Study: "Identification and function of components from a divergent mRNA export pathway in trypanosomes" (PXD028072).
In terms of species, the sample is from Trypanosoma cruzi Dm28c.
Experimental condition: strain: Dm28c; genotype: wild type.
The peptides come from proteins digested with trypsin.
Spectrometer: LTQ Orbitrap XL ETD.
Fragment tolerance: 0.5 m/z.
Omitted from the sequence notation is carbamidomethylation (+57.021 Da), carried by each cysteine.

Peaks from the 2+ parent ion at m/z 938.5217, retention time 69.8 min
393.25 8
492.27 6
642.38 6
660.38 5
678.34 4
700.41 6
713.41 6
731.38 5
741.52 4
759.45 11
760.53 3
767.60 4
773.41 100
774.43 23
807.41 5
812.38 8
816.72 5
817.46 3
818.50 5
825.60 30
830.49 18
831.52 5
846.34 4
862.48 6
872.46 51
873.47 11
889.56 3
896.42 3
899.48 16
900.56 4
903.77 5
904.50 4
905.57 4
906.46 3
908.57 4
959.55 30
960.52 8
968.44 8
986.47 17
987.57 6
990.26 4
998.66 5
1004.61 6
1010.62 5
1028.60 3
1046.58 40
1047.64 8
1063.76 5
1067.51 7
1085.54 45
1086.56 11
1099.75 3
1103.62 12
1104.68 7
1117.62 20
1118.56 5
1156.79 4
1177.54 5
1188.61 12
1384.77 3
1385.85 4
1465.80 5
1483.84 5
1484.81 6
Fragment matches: 393.25 -> y3 +MSR; 492.27 -> y4 +V; 773.41 -> y7 +PAL; 872.46 -> y8 +V; 959.55 -> y9 +S; 1046.58 -> y10 +S; 1117.62 -> y11 +A; 1188.61 -> y12 +A; 759.45 -> b8; 830.49 -> b9 +A; 1004.61 -> b11 +SS; 1103.62 -> b12 +V; 1384.77 -> b15 +PAL; 1483.84 -> b16 +V; 1028.60 -> y10-H2O; 741.52 -> b8-H2O; 899.48 -> b10-H2O; 986.47 -> b11-H2O; 1085.54 -> b12-H2O; 1465.80 -> b16-H2O; 660.38 -> a7; 731.38 -> a8; 889.56 -> a10; 760.53 -> b8 isotope; 774.43 -> y7 isotope; 831.52 -> b9 isotope; 873.47 -> y8 isotope; 900.56 -> b10-H2O isotope; 960.52 -> y9 isotope; 987.57 -> b11-H2O isotope; 1047.64 -> y10 isotope; 1086.56 -> b12-H2O isotope; 1104.68 -> b12 isotope; 1118.56 -> y11 isotope
First choice: FAVVSALAASSVPALVMSR (90%)
PTMs: none | Molecular formula: C84H142N22O24S | Theoretical neutral mass: 1875.0288 Da | Precursor mass error: +0.0 ppm | Intensity explained: 75% | Protein match: 60S ribosomal protein L4 (TCDM_04279, V5BH60) | Residues: 180-198 | Species: Trypanosoma cruzi | Neutral mass: 1875.029 Da | Residues whose order the peaks leave open: F1-L7, P13-L15, M17-R19